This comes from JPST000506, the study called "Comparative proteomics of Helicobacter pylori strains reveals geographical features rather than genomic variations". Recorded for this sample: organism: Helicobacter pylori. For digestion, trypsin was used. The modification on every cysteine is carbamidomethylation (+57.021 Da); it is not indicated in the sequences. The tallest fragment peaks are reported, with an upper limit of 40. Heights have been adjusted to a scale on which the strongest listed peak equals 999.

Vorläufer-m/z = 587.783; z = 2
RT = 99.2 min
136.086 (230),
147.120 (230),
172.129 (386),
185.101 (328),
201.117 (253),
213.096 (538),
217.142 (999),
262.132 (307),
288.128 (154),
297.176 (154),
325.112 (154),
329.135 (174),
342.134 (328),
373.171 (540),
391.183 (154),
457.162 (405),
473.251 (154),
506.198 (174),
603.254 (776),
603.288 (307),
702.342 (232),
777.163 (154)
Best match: MLEVVPDEDK (confidence 0.90)
Chemical formula: C50H83N11O19S
Monoisotopic mass: 1173.5587 Da
Intensity explained: 26%
Bond coverage: 3 of 9
Neutral mass: 1173.551 Da
Labelled peaks: 373.171 -> y3-H2O; 391.183 -> y3; 473.251 -> b4; 603.254 -> y5; 702.342 -> y6